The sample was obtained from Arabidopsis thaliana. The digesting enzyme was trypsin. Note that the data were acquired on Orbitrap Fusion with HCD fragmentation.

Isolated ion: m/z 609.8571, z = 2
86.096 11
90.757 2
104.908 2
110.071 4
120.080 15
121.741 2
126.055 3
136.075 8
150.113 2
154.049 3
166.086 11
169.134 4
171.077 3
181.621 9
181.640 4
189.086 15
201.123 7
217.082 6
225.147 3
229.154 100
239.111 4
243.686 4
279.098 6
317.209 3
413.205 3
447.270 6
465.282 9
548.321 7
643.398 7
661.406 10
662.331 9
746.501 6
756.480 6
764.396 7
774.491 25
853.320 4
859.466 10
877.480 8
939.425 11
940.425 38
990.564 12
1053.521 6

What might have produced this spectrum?
SEPVIHTLLPL (confident)

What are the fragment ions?
86.10: imm L/I
110.07: imm H
189.09: a2
217.08: b2
229.15: y2
413.21: b4
447.27: int PVIH
465.28: int IHTL
548.32: int PVIHT
661.41: int PVIHTL
764.40: b7
859.47: b8-H2O
877.48: b8
990.56: b9

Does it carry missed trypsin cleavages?
No, none.

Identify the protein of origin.
ATP synthase gamma chain 1, chloroplastic (ATPC1, Q01908), residues 232 to 242; number of other genes with the same peptide: 2.

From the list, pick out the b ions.
b2, b4, b7, b8 and b9.

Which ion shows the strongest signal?
m/z 229.154 = y2; the last 2 residues (PL), charge 1+.